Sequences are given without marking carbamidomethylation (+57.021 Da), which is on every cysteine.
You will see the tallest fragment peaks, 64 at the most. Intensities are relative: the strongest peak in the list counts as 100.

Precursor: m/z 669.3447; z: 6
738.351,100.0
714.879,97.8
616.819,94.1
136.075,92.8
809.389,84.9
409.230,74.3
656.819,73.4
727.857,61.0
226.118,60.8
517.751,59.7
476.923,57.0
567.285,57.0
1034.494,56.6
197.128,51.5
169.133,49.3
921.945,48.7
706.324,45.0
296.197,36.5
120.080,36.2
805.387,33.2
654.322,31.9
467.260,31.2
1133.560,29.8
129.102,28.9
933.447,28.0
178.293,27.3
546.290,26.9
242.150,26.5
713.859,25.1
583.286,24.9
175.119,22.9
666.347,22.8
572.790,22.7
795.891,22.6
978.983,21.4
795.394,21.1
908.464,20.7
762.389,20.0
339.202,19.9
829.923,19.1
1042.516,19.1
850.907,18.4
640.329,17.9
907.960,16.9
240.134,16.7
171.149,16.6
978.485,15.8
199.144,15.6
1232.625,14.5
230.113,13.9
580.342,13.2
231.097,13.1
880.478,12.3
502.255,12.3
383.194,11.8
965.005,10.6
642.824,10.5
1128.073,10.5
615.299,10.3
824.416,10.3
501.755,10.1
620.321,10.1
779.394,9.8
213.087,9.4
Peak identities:
ion	m/z
y1+ +R	175.119
y3+ +PH	409.230
y4+ +H	546.290
y5+ +C	706.324
y6+ +V	805.387
y7+ +Q	933.447
y8+ +T	1034.494
y8++	517.751
y9+ +V	1133.560
y9++	567.285
y10+ +V	1232.625
y10++	616.819
y11++ +V	666.347
y12++ +P	714.879
y12+++	476.923
y13++ +E	779.394
y14++ +T	829.923
b3+ +AAP	240.134
b7+	762.389
b11++	572.790
b12++ +Y	654.322
b13++ +F	727.857
b14++ +Y	809.389
b16++ +PQ	921.945
b17++ +L	978.485
b18++ +Q	1042.516
internal-PV-CO	169.133
internal-VV-CO	171.149
internal-PV	197.128
internal-VV	199.144
internal-TE-H2O	213.087
internal-PQ	226.118
internal-TQ	230.113
internal-TE	231.097
internal-QL	242.150
internal-PVV	296.197
internal-PQL	339.202
internal-PGLD	383.194
internal-PQLQ	467.260
internal-PQLQL	580.342
imm(F)	120.080
imm(Y)	136.075
b17++ M+1	978.983
Rank 1: AAPKQEHPGLDYFYPQLQLGVTEPVVVTQVCHPHR, firm
Modified residues: only the fixed ones | Chemical formula: C182H276N50O51S | Calculated monoisotopic mass: 4010.0261 Da | Intensity explained: 76% | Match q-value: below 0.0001 | Protein's organism: Mus musculus | Neutral mass: 4010.025 Da | Order not fixed by the main ion series: A1-P3, K4-H7, P8-D11, P15-Q16, L19-V21, P33-H34

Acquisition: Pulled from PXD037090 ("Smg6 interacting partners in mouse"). Organism(s): Mus musculus. Sample details: material: chromatoid body from testis; genotype: control (Smg6 floxed, Ngn3-Cre negative); extract: DDX4 immunoprecipitation (chromatoid body isolation). The peptides result from digestion with trypsin. Note that the data were acquired on LTQ Orbitrap Elite with HCD fragmentation.